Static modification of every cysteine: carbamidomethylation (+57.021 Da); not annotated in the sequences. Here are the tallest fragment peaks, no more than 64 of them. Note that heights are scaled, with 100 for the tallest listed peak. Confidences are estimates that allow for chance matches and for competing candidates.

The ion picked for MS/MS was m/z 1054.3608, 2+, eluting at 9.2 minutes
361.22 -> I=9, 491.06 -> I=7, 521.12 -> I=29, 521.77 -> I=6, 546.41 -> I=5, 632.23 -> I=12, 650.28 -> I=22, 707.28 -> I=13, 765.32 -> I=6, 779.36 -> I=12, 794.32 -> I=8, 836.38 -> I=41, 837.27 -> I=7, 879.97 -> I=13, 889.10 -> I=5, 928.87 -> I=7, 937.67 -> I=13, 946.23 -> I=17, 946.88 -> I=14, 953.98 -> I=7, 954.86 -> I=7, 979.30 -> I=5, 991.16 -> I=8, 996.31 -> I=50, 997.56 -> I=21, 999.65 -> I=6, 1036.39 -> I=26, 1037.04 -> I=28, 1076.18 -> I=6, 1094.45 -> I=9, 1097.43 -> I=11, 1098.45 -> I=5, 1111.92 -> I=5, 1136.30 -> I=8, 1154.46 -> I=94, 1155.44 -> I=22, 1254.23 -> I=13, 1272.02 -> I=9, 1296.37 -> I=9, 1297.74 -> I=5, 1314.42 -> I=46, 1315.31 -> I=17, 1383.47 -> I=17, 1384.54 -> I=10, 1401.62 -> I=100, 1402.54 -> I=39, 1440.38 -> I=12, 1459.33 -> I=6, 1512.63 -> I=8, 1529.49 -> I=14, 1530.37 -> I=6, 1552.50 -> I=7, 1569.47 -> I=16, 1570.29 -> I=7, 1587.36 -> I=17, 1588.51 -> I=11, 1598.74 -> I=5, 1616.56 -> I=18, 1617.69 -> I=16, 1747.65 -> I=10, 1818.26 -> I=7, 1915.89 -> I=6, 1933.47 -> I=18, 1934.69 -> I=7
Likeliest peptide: SEDCSQSCGTCGEECADR
ID confidence: confident, 99%
Modifications: only the fixed ones; Elemental formula: C74H118N26O38S4; Neutral mass: 2106.707 Da; Stretches of unproven order: S1-E2, A16-D17
Ion assignments: 361.22 (y3+), 521.12 (y4+), 632.23 (y5-H2O+), 650.28 (y5+), 707.28 (b6+), 765.32 (y13++), 779.36 (y6+), 794.32 (b7+), 836.38 (y7+), 837.27 (y7+ 13C), 879.97 (y15-H2O++), 889.10 (y15++), 946.23 (y16++), 979.30 (y8-NH3+), 996.31 (y8+), 1094.45 (b10-H2O+), 1097.43 (y9+), 1098.45 (y9+ 13C), 1136.30 (y10-H2O+), 1154.46 (y10+), 1155.44 (y10+ 13C), 1254.23 (b11-H2O+), 1296.37 (y11-H2O+), 1314.42 (y11+), 1315.31 (y11+ 13C), 1383.47 (y12-H2O+), 1384.54 (y12-H2O+ 13C), 1401.62 (y12+), 1402.54 (y12+ 13C), 1440.38 (b13-H2O+), 1512.63 (y13-NH3+), 1529.49 (y13+), 1530.37 (y13+ 13C), 1569.47 (b14-H2O+), 1570.29 (b14-H2O+ 13C), 1587.36 (b14+), 1588.51 (b14+ 13C), 1598.74 (y14-H2O+), 1616.56 (y14+), 1617.69 (y14+ 13C), 1747.65 (b15+), 1933.47 (b17+)

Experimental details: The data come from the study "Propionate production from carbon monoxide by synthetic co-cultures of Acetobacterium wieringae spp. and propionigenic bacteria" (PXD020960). Organisms in this study: Acetobacterium wieringae and Anaerotignum neopropionicum DSM 3847. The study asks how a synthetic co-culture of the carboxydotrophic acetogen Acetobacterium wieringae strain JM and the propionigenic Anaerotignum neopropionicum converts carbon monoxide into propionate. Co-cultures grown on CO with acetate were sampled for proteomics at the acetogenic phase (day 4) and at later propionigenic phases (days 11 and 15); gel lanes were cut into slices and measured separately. The sample: strain: Acetobacterium wieringae strain JM + Anaerotignum neopropionicum DSM 3847; material: cell pellet; treatment: carbon monoxide with 20 mM acetate; medium: basal medium with 1 mM formate, 0.1 g/L yeast extract, 20 mM acetate, CO/N2/CO2 (50:30:20) headspace; time: day 4; extract: SDS lysate, in-gel trypsin digest; fraction: gel slice 1. Protein digestion was performed with trypsin. The peptide ions were fragmented by CID; the mass spectrometer was LTQ Orbitrap. Low-resolution MS/MS; allow 0.5 m/z on fragment masses.